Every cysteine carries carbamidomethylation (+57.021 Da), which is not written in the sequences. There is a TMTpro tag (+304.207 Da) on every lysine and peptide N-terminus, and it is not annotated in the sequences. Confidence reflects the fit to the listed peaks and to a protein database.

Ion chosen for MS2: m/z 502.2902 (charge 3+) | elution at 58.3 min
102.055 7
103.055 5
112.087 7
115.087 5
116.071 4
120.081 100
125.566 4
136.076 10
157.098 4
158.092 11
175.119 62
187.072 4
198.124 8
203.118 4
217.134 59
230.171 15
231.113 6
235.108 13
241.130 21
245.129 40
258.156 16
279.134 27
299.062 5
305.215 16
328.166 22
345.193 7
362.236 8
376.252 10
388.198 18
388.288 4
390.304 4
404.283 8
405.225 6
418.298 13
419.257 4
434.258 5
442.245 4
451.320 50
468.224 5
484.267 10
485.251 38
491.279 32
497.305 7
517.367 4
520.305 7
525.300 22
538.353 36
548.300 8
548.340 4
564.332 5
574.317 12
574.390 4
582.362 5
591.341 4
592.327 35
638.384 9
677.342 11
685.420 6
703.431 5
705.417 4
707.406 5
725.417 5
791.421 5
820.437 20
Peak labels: 120.08 -> Imm-F | 305.22 -> whole tag | 376.25 -> b1 | 451.32 -> y1 | 491.28 -> b2 | 538.35 -> y2 | 564.33 -> a3 | 574.32 -> b3-H2O | 592.33 -> b3 | 685.42 -> y3 | 705.42 -> b4 | 820.44 -> b5
First choice: ADTLDFSK
Posterior probability: 0.99
Modifications: only the fixed ones
Molecular formula: C55[13C]14H111N11[15N]4O21
Monoisotopic mass: 1503.8430 Da
Mass error: +3.8 ppm
Bond coverage: 7 of 7
Precursor neutral mass: 1503.849 Da

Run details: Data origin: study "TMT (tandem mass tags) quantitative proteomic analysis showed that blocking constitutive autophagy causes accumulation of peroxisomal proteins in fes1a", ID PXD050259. Origin (species): Arabidopsis thaliana. Sample conditions: material: seedlings; medium: MS solid medium. Proteins were cut into peptides with trypsin. Fragmentation was carried out by HCD, with Q Exactive HF as the instrument.